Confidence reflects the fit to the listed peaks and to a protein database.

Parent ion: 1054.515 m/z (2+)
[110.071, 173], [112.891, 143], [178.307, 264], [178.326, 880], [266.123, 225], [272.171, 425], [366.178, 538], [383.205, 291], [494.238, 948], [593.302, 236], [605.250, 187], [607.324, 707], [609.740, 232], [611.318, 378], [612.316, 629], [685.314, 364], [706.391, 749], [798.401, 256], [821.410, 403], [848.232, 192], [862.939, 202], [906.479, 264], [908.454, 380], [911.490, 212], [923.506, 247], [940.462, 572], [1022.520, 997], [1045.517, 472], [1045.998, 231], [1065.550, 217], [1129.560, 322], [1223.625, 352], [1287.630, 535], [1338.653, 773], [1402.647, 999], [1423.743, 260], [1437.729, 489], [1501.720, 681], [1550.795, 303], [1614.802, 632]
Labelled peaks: y2 +PR 272.171, y5 +C(+125.05)AN 685.314, y6 +I 798.401, y7 +L 911.490, y9 +AM(+15.99) 1129.560, y11 +SA 1287.630, y12 +D 1402.647, y13 +V 1501.720, y14 +L 1614.802, y16++ +HQ 940.462, b3 +LDH 366.178, b4 +Q 494.238, b5 +L 607.324, b6 +V 706.391, b7 +D 821.410, b8 +S 908.454, b13 1423.743, y9-CH4SO 1065.550, y11-CH4SO 1223.625, y12-CH4SO 1338.653, y13-CH4SO 1437.729, y15-H2O++ 862.939, precursor-CH4SO++ 1022.520, precursor-H2O++ 1045.517, precursor-NH3++ 1045.998, imm H 110.071
Candidate sequences:
- LDHQLVDSAAM(+15.99)LIC(+125.05)ANPR: firm, 99%
Mods: oxidation on M11 and N-ethylmaleimide on C14 | Theoretical neutral mass: 2107.0190 Da | Intensity explained: 74% | Backbone bonds with an ion: 12 of 17 | Measured neutral mass: 2107.015 Da

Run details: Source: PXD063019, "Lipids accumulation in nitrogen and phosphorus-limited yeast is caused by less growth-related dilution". Species listed for the study: Yarrowia lipolytica and Rhodotorula toruloides. Sample details: strain: IFO0880; material: cells; method: label-free data-dependent acquisition, Orbitrap Fusion Lumos. Digest: trypsin. Fragmentation: HCD.